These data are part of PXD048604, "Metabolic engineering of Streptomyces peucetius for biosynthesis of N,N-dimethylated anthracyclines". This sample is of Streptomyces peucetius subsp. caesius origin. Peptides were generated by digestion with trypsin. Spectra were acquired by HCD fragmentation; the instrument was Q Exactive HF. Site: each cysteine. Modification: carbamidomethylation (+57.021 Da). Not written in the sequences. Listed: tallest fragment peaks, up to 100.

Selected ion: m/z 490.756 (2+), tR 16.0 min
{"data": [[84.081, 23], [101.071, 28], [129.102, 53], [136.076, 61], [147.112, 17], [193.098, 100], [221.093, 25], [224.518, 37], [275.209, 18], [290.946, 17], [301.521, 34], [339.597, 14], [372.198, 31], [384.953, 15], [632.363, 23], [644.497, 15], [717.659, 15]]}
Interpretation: GYQEVEKK - firm, 98%
Elemental formula: C43H69N11O15 | Bonds covered: 4 of 7 | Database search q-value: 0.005 | Measured neutral mass: 979.497 Da | Stretches of unproven order: G1-Y2, E4-E6
Fragment annotation: 193.10 a2, 136.08 Y immonium, 129.10 y1-H2O, 372.20 y6-NH3^2, 101.07 Q immonium, 221.09 b2, 632.36 y5, 84.08 K-NH3 immonium, 275.21 y2, 147.11 y1